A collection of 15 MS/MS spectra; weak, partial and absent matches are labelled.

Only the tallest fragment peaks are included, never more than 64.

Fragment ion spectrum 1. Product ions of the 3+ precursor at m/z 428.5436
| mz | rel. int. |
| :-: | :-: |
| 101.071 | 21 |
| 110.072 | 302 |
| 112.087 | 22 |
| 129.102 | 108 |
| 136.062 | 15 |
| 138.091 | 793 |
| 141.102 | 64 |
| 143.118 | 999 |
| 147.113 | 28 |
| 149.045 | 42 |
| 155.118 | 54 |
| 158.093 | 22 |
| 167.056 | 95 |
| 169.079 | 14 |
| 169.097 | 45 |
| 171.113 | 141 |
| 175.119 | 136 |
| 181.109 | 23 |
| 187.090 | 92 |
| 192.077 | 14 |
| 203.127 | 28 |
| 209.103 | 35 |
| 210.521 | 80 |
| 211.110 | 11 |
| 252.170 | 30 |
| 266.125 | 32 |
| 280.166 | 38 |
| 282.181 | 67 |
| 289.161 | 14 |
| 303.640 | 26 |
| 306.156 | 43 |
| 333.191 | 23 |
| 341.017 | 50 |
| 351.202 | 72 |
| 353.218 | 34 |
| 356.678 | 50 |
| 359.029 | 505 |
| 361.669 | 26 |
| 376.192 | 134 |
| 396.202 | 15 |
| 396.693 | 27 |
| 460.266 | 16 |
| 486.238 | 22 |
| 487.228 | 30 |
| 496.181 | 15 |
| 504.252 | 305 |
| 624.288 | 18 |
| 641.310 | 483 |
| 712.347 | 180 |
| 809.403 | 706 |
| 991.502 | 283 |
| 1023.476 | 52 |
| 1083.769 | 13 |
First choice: KYQM[+15.9949]NKEGNR
Certainty: 0.90
Next best: none
Formula: C52H86N18O18S | Monoisotopic mass: 1282.6088 Da | Precursor error: +0.1 ppm | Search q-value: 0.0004 | Source protein: Transposase (J5227_18640, A0A8I1WG82) | Protein positions: 221-230 | Taxon: Bacillus subtilis | Observed mass: 1282.609 Da
Annotation: 809.403: b6, 175.119: y1, 396.693: b6-17^2, 112.087: imm. R-17, 158.093: y1-17, 101.071: imm. Q, 396.202: b6-18^2, 289.161: y2

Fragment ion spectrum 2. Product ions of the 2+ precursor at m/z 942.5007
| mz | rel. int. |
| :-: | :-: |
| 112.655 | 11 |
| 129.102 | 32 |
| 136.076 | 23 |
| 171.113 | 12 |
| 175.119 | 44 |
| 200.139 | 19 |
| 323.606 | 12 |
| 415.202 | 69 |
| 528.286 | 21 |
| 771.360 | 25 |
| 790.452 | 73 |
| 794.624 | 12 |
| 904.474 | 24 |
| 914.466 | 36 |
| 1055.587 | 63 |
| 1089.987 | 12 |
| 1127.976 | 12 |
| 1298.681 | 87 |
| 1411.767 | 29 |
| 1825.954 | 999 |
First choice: no reliable match
Observed mass: 1882.987 Da

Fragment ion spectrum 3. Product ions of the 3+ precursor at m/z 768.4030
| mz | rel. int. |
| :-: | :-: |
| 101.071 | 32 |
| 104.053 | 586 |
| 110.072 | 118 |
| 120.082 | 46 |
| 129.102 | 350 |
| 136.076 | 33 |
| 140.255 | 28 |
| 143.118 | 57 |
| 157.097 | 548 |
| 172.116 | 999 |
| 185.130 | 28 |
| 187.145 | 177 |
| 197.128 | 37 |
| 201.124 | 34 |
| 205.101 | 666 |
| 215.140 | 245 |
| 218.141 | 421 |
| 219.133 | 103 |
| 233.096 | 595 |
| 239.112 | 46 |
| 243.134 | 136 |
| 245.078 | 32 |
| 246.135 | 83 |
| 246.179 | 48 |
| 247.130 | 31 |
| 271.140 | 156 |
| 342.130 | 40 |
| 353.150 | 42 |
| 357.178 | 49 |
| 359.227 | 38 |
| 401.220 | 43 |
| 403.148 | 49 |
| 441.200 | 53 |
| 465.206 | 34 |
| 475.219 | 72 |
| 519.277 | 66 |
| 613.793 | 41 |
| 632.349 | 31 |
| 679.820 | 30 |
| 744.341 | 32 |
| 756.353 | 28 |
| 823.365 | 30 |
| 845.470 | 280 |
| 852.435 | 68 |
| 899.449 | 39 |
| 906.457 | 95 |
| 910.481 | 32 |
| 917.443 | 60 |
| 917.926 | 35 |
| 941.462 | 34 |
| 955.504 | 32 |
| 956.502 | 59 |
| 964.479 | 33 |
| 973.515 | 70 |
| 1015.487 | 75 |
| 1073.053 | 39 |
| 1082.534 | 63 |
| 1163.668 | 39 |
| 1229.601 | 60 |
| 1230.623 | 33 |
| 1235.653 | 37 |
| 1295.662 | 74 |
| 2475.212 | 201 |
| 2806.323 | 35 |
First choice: no reliable match
Observed mass: 2302.187 Da

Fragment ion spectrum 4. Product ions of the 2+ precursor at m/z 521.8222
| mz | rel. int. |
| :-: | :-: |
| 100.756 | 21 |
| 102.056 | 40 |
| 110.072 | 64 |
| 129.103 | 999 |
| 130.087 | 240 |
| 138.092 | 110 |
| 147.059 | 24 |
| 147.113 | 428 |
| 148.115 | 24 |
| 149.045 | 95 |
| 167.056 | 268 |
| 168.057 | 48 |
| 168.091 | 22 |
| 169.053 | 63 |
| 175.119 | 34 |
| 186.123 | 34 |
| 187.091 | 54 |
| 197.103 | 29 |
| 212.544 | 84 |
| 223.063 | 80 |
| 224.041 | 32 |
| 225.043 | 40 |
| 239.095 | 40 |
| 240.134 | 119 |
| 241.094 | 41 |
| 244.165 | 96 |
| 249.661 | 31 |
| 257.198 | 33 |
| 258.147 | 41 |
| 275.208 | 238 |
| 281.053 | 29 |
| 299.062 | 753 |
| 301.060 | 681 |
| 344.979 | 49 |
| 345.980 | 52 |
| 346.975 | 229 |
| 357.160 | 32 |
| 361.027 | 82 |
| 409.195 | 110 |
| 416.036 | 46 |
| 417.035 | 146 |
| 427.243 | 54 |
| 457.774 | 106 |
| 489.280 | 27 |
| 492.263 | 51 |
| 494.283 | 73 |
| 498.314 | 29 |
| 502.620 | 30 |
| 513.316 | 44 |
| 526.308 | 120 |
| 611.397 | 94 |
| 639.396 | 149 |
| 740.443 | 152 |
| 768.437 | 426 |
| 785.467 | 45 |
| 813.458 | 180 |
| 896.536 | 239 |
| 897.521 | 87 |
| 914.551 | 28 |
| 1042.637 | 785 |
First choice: GRNVVLEKK
Certainty: 0.90
Next best: none
Formula: C45H83N15O13 | Monoisotopic mass: 1041.6295 Da | Precursor error: +0.4 ppm | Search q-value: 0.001 | Source protein: Chaperonin GroEL (groEL, P28598) | Protein positions: 34-42 | Taxon: Bacillus subtilis | Observed mass: 1041.630 Da
Annotation: 129.103: y1-18, 1042.637: precursor, 147.113: y1, 768.437: b7, 130.087: y1-17, 896.536: b8, 275.208: y2, 740.443: a7, 639.396: b6, 526.308: b5, 611.397: a6, 427.243: b4, 513.316: precursor-17^2, 102.056: imm. E, 257.198: y2-18, 197.103: b2-17, 498.314: a5, 148.115: y1 13C

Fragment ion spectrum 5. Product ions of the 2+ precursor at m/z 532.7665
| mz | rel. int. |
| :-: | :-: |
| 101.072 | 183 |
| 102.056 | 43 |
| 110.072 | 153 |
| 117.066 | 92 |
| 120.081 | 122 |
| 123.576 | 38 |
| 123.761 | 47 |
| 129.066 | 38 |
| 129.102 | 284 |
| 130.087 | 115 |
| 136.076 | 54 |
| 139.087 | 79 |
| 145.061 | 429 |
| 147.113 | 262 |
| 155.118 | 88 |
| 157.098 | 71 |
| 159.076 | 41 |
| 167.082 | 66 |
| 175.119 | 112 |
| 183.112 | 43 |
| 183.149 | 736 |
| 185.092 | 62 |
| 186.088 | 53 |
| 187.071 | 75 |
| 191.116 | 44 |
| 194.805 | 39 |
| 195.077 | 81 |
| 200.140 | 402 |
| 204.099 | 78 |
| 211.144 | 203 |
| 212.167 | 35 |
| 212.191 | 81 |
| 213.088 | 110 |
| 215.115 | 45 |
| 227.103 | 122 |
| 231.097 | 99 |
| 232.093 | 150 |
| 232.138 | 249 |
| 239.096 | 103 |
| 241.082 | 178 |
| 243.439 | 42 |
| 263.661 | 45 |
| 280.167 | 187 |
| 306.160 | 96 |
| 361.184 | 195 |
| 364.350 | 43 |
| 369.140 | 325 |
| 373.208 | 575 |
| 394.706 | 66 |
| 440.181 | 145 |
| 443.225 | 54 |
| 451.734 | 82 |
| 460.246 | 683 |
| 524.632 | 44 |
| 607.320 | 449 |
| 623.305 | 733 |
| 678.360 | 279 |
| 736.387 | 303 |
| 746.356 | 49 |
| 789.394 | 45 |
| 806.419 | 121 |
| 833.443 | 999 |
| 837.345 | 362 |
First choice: none found
Observed mass: 1063.518 Da

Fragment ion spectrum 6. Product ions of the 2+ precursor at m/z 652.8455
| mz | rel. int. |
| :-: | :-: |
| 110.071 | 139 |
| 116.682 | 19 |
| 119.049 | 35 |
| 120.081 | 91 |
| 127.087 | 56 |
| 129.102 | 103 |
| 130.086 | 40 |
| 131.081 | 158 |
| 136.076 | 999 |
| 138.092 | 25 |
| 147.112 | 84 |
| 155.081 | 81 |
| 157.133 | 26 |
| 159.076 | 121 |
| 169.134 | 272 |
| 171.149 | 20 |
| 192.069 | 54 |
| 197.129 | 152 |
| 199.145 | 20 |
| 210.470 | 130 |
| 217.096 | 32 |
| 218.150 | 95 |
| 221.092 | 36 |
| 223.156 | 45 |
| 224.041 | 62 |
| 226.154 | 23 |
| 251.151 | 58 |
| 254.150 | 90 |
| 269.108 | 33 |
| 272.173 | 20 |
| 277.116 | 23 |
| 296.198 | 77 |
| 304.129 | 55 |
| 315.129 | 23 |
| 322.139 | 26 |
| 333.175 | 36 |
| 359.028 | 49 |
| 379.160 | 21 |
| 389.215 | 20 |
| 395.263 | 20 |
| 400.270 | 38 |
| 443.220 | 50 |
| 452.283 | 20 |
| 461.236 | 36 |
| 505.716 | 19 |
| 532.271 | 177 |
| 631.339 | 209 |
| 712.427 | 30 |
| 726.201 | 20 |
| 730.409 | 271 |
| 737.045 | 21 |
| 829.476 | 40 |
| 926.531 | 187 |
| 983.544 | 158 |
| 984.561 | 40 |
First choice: unidentified
Observed mass: 1303.676 Da

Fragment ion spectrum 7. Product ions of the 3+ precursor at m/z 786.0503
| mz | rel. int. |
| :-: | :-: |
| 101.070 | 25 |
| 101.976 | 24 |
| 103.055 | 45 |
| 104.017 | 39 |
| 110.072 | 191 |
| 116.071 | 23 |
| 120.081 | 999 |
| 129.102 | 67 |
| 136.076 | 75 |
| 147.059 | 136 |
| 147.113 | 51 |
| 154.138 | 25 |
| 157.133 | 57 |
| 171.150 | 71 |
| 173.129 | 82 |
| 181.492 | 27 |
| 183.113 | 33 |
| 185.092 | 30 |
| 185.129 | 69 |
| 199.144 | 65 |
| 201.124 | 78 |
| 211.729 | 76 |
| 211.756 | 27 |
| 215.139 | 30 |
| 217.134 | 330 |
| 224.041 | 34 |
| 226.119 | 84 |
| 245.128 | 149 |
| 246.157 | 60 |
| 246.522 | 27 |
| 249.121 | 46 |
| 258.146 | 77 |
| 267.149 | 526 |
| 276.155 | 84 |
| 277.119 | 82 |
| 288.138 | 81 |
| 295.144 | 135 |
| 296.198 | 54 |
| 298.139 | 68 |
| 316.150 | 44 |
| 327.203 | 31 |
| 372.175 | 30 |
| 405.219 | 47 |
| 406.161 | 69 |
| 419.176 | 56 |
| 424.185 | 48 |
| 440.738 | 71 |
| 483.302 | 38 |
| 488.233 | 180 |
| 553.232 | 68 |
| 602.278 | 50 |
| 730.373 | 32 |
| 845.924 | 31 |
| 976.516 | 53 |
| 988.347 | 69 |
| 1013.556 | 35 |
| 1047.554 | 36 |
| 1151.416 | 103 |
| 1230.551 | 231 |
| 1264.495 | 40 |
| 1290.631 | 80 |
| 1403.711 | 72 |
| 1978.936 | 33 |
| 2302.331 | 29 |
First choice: FFEEIC[+71.0371]LLDQAFVKNPDEK
Certainty: 0.90
Next best: none
Source protein: Elongation factor Ts (tsf, P80700) | Protein positions: 234-252 | Taxon: Bacillus subtilis | Observed mass: 2355.129 Da
Annotation: 120.081: imm. F, 267.149: a2, 488.233: y4, 295.144: b2, 276.155: y2, 277.119: internal-FE, 288.138: internal-IC[+71.0371], 1290.631: y11, 258.146: y2-18, 1403.711: y12, 406.161: internal-FEE, 553.232: b4, 129.102: y1-18, 976.516: y8, 147.113: y1, 602.278: y5, 424.185: b3, 249.121: internal-FE-28, 1047.554: y9, 730.373: y6, 845.924: y14^2, 372.175: internal-EEI, 101.070: imm. Q

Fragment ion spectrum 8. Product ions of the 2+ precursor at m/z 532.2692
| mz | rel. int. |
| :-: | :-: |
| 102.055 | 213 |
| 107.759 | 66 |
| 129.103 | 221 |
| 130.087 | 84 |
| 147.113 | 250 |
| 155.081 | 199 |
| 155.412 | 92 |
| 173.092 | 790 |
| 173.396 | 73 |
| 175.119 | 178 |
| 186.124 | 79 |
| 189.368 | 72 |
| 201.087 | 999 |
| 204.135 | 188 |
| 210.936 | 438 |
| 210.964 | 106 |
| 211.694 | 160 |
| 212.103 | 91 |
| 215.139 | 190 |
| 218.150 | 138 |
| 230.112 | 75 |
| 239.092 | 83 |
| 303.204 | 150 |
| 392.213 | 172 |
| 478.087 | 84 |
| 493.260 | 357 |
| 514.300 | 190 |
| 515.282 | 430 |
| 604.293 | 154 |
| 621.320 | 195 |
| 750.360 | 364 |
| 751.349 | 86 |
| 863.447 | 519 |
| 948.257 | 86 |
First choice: no peptide assigned
Observed mass: 1062.524 Da

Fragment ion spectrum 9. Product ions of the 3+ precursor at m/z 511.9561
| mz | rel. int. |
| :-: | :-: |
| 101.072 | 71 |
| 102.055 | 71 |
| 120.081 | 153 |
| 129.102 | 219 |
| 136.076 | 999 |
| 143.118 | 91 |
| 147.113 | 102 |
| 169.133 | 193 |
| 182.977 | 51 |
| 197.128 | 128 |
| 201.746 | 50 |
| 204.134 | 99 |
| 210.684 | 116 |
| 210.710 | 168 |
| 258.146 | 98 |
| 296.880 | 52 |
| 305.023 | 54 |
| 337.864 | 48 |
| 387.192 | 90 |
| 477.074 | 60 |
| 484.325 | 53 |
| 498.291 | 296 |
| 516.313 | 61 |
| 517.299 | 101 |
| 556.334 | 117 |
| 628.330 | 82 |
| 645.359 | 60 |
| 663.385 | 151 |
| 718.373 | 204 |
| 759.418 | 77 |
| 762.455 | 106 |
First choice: no peptide assigned
Observed mass: 1532.846 Da

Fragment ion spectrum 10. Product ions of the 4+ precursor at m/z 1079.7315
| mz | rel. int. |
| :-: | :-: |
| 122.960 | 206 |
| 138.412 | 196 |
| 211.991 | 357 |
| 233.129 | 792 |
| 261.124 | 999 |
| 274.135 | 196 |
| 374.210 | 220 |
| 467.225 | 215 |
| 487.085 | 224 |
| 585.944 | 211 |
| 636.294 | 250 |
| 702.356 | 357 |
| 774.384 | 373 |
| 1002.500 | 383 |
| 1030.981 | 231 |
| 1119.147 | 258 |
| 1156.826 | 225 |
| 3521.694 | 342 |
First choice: FDPYINVDPGTM[+15.9949]SPYQHGEVFVTDDGAETDLDLGHYER
Certainty: 0.60
Next best: none
Observed mass: 4314.897 Da
Annotation: 1002.500: y8, 774.384: y6, 636.294: b5, 374.210: internal-PYI, 467.225: y3

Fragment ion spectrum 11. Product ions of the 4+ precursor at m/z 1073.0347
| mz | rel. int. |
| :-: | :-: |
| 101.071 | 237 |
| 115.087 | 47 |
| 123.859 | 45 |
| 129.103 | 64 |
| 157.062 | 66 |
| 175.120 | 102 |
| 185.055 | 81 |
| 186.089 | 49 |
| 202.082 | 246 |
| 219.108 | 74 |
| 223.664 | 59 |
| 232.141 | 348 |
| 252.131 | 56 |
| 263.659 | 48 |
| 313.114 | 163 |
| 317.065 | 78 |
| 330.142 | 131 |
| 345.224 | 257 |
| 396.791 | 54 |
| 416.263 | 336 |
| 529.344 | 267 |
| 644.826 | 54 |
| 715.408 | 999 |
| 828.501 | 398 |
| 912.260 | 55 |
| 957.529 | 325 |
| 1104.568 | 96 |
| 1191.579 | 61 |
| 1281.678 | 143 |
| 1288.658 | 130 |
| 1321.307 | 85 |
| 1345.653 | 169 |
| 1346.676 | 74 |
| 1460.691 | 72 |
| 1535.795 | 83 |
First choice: SNQGTC[+71.0371]YNQRPIVSVGDEVVKGEILADGPSM[+15.9949]ELGELALGR
Certainty: 0.90
Next best: none
Source protein: DNA-directed RNA polymerase subunit beta (rpoB, P37870) | Protein positions: 718-757 | Taxon: Bacillus subtilis | Observed mass: 4288.110 Da
Annotation: 715.408: y7, 828.501: y8, 232.141: y2, 416.263: y4, 957.529: y9, 529.344: y5, 345.224: y3, 202.082: b2, 101.071: imm. Q, 1345.653: y13, 313.114: b3-17, 1281.678: y13-64, 330.142: b3, 1288.658: y12, 175.120: y1, 1104.568: y10, 185.055: b2-17, 1460.691: y14, 644.826: y12^2, 186.089: internal-QG

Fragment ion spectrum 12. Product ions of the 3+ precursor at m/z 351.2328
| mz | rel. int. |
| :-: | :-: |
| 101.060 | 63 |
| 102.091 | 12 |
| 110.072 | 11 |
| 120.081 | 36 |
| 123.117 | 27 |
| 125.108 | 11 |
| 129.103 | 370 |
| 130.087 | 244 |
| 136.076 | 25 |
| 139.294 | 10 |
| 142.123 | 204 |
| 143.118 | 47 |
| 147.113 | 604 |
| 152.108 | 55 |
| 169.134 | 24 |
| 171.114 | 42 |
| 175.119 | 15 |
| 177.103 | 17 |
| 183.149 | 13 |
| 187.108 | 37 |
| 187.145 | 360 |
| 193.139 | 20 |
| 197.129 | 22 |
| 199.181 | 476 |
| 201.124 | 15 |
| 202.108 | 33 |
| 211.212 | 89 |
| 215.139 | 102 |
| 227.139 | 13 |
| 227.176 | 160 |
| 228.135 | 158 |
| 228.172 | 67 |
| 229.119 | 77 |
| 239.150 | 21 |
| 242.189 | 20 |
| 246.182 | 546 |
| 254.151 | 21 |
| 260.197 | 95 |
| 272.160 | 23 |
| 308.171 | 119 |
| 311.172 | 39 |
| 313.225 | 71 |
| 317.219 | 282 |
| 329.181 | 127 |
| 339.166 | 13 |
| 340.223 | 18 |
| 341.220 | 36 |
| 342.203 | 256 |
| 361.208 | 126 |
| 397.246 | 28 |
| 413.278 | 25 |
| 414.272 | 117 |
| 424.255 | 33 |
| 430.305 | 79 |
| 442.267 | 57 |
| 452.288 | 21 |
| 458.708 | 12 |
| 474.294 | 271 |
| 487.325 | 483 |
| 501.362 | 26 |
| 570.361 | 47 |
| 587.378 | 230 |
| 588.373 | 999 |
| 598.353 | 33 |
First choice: unknown
Observed mass: 1050.677 Da

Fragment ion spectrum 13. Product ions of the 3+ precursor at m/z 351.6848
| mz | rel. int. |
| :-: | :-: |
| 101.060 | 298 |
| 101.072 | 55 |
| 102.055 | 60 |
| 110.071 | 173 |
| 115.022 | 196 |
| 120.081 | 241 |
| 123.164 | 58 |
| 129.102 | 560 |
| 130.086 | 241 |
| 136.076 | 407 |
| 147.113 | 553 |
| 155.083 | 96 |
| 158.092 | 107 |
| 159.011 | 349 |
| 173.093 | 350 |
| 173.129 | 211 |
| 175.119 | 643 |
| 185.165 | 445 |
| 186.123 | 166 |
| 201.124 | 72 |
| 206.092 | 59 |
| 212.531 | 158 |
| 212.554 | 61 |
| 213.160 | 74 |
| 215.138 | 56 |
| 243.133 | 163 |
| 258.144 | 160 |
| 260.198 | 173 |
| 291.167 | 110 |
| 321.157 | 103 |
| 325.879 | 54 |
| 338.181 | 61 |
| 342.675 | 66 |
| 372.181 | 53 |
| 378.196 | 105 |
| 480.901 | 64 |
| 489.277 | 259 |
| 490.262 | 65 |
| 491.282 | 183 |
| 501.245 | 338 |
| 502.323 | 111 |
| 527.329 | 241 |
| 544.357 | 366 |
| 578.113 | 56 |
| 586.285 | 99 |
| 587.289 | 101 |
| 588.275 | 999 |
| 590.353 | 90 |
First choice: no reliable match
Observed mass: 1052.033 Da

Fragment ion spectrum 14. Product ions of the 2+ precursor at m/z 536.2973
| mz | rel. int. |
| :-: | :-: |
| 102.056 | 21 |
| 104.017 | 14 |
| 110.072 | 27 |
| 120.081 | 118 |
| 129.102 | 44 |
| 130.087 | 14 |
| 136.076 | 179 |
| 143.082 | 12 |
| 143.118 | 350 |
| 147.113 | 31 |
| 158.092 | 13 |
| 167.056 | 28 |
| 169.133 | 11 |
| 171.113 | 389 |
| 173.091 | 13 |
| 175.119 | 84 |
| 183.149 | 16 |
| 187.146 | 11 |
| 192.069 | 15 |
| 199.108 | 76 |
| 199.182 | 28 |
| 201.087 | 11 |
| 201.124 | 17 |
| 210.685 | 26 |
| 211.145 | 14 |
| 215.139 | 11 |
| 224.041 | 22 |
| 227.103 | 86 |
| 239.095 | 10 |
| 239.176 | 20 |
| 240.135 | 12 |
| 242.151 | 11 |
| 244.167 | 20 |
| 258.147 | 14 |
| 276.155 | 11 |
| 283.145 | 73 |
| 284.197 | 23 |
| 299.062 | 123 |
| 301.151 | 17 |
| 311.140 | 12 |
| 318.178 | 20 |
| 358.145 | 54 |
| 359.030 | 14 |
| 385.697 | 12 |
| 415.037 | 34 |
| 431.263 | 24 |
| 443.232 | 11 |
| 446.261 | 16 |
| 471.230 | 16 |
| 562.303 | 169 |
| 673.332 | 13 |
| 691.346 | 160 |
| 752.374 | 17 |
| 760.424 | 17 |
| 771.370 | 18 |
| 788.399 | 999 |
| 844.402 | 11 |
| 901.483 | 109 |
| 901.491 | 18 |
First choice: unknown
Observed mass: 1070.580 Da

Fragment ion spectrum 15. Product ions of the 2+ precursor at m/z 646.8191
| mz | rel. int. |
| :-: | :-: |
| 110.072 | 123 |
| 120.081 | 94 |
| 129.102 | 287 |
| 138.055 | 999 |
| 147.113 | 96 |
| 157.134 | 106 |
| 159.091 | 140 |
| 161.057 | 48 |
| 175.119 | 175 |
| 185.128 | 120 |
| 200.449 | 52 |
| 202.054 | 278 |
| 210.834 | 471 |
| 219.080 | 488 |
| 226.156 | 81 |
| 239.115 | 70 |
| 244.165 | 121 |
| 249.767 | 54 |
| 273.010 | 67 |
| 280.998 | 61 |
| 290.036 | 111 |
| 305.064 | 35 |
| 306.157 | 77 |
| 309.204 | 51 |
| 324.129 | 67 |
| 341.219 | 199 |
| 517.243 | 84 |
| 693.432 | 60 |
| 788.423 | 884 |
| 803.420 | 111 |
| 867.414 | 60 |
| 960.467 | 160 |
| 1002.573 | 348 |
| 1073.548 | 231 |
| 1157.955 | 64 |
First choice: no confident match
Observed mass: 1291.624 Da

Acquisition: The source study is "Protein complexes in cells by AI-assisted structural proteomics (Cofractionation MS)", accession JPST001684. Origin (species): Bacillus subtilis subsp. subtilis str. 168. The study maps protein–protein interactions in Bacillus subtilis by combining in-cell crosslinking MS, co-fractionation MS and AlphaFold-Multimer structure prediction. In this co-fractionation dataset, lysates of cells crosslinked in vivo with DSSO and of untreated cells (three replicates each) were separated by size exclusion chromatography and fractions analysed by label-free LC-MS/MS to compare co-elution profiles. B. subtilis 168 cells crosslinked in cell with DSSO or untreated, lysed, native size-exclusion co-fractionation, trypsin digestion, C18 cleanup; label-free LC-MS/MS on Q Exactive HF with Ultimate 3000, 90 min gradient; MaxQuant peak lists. The proteins were cleaved with trypsin.